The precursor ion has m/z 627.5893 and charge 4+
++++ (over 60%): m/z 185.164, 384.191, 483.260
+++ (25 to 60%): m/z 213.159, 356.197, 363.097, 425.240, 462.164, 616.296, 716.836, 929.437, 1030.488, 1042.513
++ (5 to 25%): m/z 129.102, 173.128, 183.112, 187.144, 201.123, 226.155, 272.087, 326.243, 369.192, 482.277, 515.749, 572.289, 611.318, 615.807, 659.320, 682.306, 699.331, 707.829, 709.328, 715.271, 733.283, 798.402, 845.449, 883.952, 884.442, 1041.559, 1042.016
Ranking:
1) VLLVTGSAPKPC[Carbamidomethyl]ENPVGDHYLLK (fairly high)
PTMs: carbamidomethylation on C12
Calculated monoisotopic mass: 2506.3254 Da
Mass error: +1.1 ppm
Assigned peaks: 129.10 = y1-H2O | 185.16 = a2 | 187.14 = y3 2+ | 213.16 = b2 | 326.24 = b3 | 845.45 = y7 | 883.95 = y15 2+ | 1042.02 = y19 2+ | 1042.51 = y19 2+ iso1

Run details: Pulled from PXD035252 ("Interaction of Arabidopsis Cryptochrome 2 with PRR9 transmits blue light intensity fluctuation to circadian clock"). The sample analysed here came from Arabidopsis thaliana. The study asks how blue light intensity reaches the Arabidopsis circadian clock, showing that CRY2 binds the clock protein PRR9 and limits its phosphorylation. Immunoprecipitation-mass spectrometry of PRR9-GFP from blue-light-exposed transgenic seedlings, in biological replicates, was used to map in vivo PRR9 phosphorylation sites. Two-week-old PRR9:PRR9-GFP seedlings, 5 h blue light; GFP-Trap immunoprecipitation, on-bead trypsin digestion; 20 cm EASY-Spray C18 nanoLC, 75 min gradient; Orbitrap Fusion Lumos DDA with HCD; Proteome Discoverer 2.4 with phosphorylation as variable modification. Experimental condition: genotype: PRR9:PRR9-GFP transgenic; material: seedlings; treatment: blue light 40 µmol m-2 s-1; time: 5 h blue light from ZT0 (ZT5); medium: MS medium with 3% sucrose; extract: GFP-Trap immunoprecipitation of PRR9-GFP, on-bead trypsin digest. Cleaved with trypsin. These are HCD spectra acquired on Orbitrap Fusion Lumos.